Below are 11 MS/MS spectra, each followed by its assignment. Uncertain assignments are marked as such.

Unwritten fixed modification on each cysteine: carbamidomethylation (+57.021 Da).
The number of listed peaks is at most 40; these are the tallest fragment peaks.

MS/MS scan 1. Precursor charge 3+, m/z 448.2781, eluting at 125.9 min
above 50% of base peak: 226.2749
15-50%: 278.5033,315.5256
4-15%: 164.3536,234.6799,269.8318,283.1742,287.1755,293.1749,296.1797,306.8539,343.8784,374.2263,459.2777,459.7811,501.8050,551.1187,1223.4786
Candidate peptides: unassigned

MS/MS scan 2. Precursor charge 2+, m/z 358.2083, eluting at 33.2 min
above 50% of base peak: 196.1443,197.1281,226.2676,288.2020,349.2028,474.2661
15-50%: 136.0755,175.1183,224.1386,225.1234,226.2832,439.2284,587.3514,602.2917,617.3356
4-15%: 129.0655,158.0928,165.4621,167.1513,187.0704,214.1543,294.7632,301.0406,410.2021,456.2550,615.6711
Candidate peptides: unassigned

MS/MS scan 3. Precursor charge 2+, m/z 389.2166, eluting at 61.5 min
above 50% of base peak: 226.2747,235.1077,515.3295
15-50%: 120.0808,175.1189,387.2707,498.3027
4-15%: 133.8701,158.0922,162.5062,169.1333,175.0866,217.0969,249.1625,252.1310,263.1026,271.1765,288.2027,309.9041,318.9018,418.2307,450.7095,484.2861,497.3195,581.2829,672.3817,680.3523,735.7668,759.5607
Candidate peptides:
1. DFAGVIR (prob. 65%)
Ion assignments: 120.08 imm F | 158.09 y1-NH3 | 175.12 y1 | 235.11 a2 | 263.10 b2 | 271.18 y2-NH3 | 288.20 y2 | 387.27 y3 | 498.30 y5-NH3 | 515.33 y5

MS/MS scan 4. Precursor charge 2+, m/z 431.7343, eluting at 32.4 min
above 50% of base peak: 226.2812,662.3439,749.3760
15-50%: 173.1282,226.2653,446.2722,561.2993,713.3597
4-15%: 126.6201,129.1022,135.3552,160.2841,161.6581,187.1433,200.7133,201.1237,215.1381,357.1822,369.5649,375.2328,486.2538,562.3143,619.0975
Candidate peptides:
1. ISTDTGLR (prob. 90%)
Modifications: none
Molecular formula: C35H63N11O14
Precursor error: -1.8 ppm
Matched intensity: 54%
Backbone bonds with an ion: 4 of 7
Protein match: DNA polymerase zeta catalytic subunit (CHLRE_09g387400v5, A0A2K3DDR6)
Location: 4503-4510
Order not fixed by the main ion series: T5-R8
Ion assignments: 173.13 a2 | 201.12 b2 | 446.27 y4 | 561.30 y5 | 662.34 y6 | 749.38 y7

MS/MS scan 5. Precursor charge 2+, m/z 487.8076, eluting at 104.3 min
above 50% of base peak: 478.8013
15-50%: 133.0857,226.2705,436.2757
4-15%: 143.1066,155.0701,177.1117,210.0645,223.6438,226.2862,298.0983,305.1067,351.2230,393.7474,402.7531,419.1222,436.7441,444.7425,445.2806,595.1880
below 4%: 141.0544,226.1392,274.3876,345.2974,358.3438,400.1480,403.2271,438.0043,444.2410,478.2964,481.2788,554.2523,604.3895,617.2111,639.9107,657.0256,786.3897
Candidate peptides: unidentified

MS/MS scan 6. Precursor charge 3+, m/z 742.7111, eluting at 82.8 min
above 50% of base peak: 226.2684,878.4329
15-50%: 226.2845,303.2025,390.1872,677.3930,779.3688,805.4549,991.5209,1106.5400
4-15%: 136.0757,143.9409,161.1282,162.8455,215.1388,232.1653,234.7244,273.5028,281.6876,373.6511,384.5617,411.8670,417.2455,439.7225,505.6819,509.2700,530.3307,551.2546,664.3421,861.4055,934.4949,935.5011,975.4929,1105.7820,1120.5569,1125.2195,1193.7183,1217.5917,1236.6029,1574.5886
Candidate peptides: no peptide assigned

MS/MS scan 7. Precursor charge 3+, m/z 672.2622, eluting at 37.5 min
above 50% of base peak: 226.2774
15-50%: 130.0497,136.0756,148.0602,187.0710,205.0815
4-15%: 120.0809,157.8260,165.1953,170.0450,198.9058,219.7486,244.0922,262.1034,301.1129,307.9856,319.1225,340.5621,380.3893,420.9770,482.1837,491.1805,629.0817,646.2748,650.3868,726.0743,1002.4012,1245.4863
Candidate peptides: unassigned

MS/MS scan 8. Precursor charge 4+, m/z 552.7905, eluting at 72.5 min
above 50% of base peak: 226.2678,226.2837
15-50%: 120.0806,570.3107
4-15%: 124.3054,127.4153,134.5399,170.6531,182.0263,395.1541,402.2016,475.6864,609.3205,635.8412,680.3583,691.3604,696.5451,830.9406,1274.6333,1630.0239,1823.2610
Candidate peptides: not identified

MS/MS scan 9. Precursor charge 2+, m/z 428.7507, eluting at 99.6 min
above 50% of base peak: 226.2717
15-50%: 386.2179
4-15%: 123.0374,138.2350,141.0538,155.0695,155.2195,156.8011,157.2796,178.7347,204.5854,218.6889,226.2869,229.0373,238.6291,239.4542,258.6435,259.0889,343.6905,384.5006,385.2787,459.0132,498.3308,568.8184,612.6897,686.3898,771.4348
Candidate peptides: unidentified

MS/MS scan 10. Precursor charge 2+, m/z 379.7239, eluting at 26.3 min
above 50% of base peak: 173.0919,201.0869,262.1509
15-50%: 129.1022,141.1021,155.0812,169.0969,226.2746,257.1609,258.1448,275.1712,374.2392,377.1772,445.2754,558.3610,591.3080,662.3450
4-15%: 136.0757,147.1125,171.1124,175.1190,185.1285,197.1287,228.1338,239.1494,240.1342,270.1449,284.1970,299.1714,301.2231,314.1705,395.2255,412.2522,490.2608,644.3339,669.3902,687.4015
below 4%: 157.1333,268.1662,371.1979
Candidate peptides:
1. AELAVQK (prob. 95%)
Modifications: none
Molecular formula: C33H59N9O11
Precursor error: -0.2 ppm
Matched intensity: 52%
Backbone bonds with an ion: 6 of 6
Order not fixed by the main ion series: none
Ion assignments: 129.10 y1-H2O | 147.11 y1 | 157.13 int LA-CO | 171.11 int AV | 173.09 a2 | 185.13 int LA | 201.09 b2 | 228.13 int VQ | 257.16 y2-H2O | 258.14 y2-NH3 | 275.17 y2 | 284.20 int LAV | 299.17 int AVQ | 314.17 b3 | 374.24 y3 | 412.25 int LAVQ | 445.28 y4 | 558.36 y5 | 669.39 y6-H2O | 687.40 y6

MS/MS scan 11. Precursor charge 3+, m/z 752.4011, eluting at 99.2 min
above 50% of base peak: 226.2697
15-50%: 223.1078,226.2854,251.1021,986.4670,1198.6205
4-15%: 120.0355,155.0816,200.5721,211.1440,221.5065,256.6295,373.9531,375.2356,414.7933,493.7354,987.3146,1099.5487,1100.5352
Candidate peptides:
1. SYVGPLAAAQVVLPHDFDSIR (prob. 90%)
Modifications: none
Molecular formula: C103H159N27O30
Precursor error: +3.0 ppm
Matched intensity: 40%
Backbone bonds with an ion: 5 of 20
Protein match: Suppressor of forked domain-containing protein (CHLRE_16g670300v5, A0A2K3CUA0)
Location: 203-223
Order not fixed by the main ion series: S1-Y2, V3-V11, P14-D18, S19-R21
Ion assignments: 223.11 a2 | 251.10 b2 | 375.24 y3 | 493.74 y8++ | 986.47 y8 | 1099.55 y9 | 1198.62 y10

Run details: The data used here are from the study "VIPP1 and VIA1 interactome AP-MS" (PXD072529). The study's record names Synechocystis sp. PCC 6803 and Chlamydomonas reinhardtii. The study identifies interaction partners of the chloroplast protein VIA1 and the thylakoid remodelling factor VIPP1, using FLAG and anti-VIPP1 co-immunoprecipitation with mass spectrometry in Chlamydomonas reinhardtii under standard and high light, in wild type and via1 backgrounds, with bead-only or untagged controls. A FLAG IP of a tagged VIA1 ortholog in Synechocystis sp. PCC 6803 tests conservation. The sample: extract: co-immunoprecipitation eluate, in-gel trypsin digest. The digesting enzyme was trypsin. Fragmentation method: HCD.